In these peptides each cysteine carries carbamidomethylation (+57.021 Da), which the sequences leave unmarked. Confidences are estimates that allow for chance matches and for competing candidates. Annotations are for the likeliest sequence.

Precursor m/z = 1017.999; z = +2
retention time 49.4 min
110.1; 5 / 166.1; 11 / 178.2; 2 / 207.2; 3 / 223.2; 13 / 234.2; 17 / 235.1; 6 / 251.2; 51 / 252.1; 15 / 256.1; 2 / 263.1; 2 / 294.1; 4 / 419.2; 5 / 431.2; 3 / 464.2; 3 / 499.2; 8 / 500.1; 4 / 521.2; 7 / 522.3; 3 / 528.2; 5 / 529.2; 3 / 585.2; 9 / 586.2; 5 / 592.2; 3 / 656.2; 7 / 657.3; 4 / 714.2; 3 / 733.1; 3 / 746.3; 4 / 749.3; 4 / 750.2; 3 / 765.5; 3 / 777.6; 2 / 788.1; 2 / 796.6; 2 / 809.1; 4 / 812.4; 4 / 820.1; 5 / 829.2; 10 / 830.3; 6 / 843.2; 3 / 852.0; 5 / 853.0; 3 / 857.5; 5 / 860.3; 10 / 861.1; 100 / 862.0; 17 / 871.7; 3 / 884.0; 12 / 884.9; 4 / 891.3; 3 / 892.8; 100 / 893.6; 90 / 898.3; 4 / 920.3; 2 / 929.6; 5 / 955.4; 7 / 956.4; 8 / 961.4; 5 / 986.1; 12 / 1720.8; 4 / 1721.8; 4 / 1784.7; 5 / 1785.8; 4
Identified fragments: 110.1 Imm-H | 223.2 a2 | 234.2 b2-NH3 | 251.2 b2 | 294.1 y2 | 419.2 b4 | 431.2 y3 | 528.2 y4 | 585.2 y5 | 656.2 y6 | 749.3 b8 | 892.8 y17^2 | 955.4 y8
Top candidate: LHPASGADSKDWLAGPHM[Oxidation]K as its M+1 isotope
How sure: 0.99
Also possible: -
Mods: oxidation on M18
Molecular formula: C89H136N26O27S
Calculated mass: 2032.9789 Da
Bonds covered: 9 of 18
Order not fixed by the main ion series: L1-H2, P3-A4, S5-D8, S9-D11, W12-L13, M18-K19

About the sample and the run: Protease for the digest: trypsin. Acquired with HCD fragmentation. Low-resolution MS/MS; allow 0.5 m/z on fragment masses.